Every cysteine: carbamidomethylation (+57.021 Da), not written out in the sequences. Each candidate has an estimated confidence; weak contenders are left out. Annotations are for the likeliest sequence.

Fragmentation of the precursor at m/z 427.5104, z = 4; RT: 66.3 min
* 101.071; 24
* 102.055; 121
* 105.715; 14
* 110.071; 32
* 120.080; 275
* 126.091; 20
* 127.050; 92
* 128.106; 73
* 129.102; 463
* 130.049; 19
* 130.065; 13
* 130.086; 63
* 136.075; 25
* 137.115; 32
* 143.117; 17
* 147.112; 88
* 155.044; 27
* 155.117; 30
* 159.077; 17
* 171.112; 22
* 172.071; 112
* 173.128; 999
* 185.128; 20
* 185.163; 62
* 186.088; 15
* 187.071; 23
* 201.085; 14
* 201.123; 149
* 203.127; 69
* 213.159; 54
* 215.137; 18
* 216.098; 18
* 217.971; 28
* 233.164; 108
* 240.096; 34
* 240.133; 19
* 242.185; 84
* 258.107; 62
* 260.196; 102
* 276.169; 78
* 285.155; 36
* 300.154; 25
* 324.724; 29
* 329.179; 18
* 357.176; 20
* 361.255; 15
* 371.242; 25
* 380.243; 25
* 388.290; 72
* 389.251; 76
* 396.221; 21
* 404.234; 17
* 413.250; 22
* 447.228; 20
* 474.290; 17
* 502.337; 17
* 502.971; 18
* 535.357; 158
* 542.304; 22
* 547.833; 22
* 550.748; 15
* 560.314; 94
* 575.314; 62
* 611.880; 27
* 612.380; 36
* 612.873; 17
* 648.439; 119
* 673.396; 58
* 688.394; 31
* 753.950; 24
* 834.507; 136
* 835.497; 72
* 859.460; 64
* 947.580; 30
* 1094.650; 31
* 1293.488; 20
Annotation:
E immonium: 102.055
F immonium: 120.080
y1-H2O: 129.102
y1-NH3: 130.086
int(IG-CO): 143.117
y1: 147.112
int(GE-CO): 159.077
int(IG): 171.112
int(GN): 172.071
a2: 173.128
int(GE): 187.071
b2: 201.123
b3-H2O: 240.133
y2-H2O: 242.185
y2: 260.196
int(KF): 276.169
int(IGN): 285.155
int(IGE): 300.154
y5++: 324.724
y6-H2O++: 380.243
y3: 388.290
int(IKF): 389.251
int(GNIK): 413.250
int(IKFI): 502.337
y13+++: 502.971
y4: 535.357
y9++: 547.833
y10++: 611.880
y10++ 13C: 612.380
y5: 648.439
y13++: 753.950
y7: 834.507
y8: 947.580
y9: 1094.650
Potential peptides:
1) SIGNIKFIGELFKLK (65%)
2) SLGNIKFIGELFKLK (35%)
Precursor neutral mass: 1706.012 Da

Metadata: The biological material was derived from Homo sapiens. Conditions of this sample: material: cell lysate; method: SILAC, Q Exactive; silac pair: MCF-10A vs MCF-7. Protein digestion was performed with trypsin. Fragmentation: HCD.